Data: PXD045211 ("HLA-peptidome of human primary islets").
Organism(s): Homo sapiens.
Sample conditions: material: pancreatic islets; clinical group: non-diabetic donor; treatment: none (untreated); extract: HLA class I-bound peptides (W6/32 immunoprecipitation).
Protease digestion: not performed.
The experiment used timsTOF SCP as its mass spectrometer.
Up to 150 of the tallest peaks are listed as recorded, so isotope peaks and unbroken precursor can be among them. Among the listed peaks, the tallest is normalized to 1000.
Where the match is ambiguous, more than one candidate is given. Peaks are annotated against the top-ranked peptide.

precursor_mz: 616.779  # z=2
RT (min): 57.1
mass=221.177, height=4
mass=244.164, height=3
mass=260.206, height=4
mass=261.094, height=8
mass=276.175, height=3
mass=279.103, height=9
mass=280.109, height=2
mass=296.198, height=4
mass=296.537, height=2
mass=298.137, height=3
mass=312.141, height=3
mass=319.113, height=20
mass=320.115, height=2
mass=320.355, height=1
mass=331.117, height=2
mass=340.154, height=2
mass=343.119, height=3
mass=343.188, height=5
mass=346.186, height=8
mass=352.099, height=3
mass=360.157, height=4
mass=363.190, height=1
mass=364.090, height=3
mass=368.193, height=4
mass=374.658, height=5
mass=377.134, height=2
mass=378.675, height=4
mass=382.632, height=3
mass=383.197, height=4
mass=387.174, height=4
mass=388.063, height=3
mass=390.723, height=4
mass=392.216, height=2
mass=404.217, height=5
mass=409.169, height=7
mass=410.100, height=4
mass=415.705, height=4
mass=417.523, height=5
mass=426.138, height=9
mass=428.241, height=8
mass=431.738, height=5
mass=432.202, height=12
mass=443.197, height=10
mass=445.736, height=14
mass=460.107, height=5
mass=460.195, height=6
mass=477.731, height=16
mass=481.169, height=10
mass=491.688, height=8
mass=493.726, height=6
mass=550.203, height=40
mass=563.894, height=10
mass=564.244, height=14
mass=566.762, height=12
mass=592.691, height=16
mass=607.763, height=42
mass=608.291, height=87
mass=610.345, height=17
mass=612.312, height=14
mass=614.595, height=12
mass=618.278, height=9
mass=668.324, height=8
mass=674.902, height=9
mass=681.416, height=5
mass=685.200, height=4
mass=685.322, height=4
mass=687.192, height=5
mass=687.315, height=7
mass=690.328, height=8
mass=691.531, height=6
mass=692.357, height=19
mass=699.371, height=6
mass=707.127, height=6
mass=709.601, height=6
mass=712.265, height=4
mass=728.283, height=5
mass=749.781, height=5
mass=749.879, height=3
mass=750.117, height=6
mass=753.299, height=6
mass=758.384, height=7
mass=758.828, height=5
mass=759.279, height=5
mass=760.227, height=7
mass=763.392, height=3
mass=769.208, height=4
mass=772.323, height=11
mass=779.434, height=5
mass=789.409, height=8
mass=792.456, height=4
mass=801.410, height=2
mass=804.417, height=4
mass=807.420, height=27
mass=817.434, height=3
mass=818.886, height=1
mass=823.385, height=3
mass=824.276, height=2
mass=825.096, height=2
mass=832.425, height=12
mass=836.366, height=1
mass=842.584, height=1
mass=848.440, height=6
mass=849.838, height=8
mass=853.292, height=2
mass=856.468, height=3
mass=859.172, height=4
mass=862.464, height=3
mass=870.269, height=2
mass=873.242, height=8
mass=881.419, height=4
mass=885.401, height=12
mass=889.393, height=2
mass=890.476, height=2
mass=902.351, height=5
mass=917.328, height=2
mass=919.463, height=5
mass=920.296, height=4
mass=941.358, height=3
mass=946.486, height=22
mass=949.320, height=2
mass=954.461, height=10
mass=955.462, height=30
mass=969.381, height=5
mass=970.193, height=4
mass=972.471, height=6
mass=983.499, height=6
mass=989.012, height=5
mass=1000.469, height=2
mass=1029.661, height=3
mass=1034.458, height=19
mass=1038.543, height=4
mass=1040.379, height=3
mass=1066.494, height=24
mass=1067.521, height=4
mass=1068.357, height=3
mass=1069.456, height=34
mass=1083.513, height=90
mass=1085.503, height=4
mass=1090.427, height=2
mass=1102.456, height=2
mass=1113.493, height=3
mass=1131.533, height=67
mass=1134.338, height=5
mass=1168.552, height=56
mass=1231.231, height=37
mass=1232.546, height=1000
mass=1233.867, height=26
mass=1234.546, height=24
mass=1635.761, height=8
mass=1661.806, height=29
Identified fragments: y2 (279.103); y3 (426.138); y5 (759.279); y7 (1034.458); y8 (1131.533); b3 (346.186); b6 (807.420); b6^2+ (404.217); b7 (954.461); b7^2+ (477.731); b8 (1083.513); y2-H2O (261.094); y6-CH4SO (823.385); y8-CH4SO (1067.521); y8-H2O (1113.493); b6-H2O (789.409); b7-CH4SO (890.476); b8-NH3 (1066.494); a6 (779.434); prec-H2O^2+ (607.763); prec-NH3^2+ (608.291); prec (1232.546); y2 isotope (280.109)
Likeliest peptide: TPFKWFM[Oxidation]EM
Match confidence: 99%
Modifications: oxidation on M7
Chemical formula: C59H81N11O14S2
Calculated monoisotopic mass: 1231.5406 Da
Bond coverage: 7 of 8
Stretches of unproven order: W5-F6